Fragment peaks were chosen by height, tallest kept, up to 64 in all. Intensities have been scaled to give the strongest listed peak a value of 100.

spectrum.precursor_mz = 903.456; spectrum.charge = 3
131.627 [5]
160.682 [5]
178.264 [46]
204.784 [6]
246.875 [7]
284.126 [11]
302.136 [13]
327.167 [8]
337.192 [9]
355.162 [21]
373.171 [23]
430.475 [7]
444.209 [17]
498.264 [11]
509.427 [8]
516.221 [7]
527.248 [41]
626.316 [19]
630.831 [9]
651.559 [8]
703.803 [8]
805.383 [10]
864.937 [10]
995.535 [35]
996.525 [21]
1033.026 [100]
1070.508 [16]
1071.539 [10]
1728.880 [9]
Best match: (+42.01)-SATAATVPPAAPAGEGGPPAPPPNLTSNR
Probability: 90%
Mods: acetylation on the N-terminus
Molecular formula: C117H186N34O40
Matched intensity: 64%
Bond coverage: 7 of 28
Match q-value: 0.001
Species: Mus musculus
Measured neutral mass: 2707.346 Da
Explained peaks:
284.126,b3-H2O
302.136,b3
355.162,b4-H2O
373.171,b4
444.209,b5
498.264,y9 2+
527.248,b6-H2O
626.316,b7-H2O
630.831,y12 2+
864.937,y18 2+
995.535,y9
1033.026,y22 2+
1728.880,y18

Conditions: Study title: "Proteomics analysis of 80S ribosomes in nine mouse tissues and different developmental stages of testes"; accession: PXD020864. Sample: Mus musculus. Recorded for this sample: material: brain; time: adult; extract: 80S ribosome (monosome) proteins. Cleavage enzyme: trypsin. Instrument: Orbitrap Fusion Lumos (fragmentation by HCD).